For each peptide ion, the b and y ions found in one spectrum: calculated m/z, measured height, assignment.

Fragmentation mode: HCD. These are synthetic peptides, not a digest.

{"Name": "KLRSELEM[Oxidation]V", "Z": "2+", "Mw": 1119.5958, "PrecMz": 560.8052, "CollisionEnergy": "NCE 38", "m_z": [856.489, 614.362, 727.446, 265.122, 428.748, 118.086, 364.227, 398.287, 502.266, 1003.524, 485.319, 992.508, 307.685], "i": [1.00, 0.46, 0.34, 0.31, 0.28, 0.11, 0.11, 0.10, 0.09, 0.07, 0.04, 0.04, 0.03], "ann": ["b7", "b5", "b6", "y2", "b7++", "y1", "b6++", "b3", "b8++", "b8", "b4", "y8", "b5++"]}

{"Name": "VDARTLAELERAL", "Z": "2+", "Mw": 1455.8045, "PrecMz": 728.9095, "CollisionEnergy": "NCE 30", "m_z": [621.862, 627.844, 359.240, 601.367, 856.452, 1015.578, 663.362, 801.446], "i": [1.00, 0.03, 0.02, 0.02, 0.02, 0.02, 0.01, 0.01], "ann": ["y11++", "b11++", "y3", "y5", "b8", "y9", "b12++", "y7"]}

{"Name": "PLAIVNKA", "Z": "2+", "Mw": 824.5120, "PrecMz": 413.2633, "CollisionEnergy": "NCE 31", "m_z": [282.181, 211.144, 332.193, 615.382, 218.150, 395.265, 431.261, 544.345, 728.466, 494.334], "i": [1.00, 0.91, 0.69, 0.69, 0.49, 0.40, 0.40, 0.31, 0.31, 0.08], "ann": ["b3", "b2", "y3", "y6", "y2", "b4", "y4", "y5", "y7", "b5"]}

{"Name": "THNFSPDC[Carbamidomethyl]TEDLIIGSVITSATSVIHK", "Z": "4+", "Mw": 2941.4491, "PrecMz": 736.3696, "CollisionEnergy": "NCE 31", "m_z": [943.521, 1056.605, 587.257, 706.909, 650.367, 842.473, 1304.485, 799.337, 1299.727, 239.114, 652.746, 684.404, 284.172, 763.451, 959.368, 755.441, 709.288, 147.113, 353.157, 528.806, 877.507, 397.256, 583.356, 500.225, 1155.673, 1417.569, 1060.415, 472.264, 1412.811], "i": [1.00, 0.61, 0.57, 0.54, 0.45, 0.42, 0.39, 0.34, 0.30, 0.26, 0.26, 0.22, 0.21, 0.20, 0.20, 0.19, 0.17, 0.16, 0.15, 0.15, 0.15, 0.14, 0.09, 0.07, 0.07, 0.07, 0.06, 0.05, 0.05], "ann": ["y9", "y10", "b5", "y14++", "y13++", "y8", "b11", "b7", "y13", "b2", "b11++", "y6", "y2", "y15++", "b8", "y7", "b12++", "y1", "b3", "y10++", "y17++", "y3", "y5", "b4", "y11", "b12", "b9", "y9++", "y14"]}

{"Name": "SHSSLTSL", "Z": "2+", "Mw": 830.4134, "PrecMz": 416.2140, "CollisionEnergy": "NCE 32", "m_z": [132.102, 225.098, 219.134, 312.130, 399.162, 110.071, 512.246, 613.294], "i": [1.00, 0.89, 0.64, 0.28, 0.27, 0.17, 0.16, 0.08], "ann": ["y1", "b2", "y2", "b3", "b4", "imm(H)", "b5", "b6"]}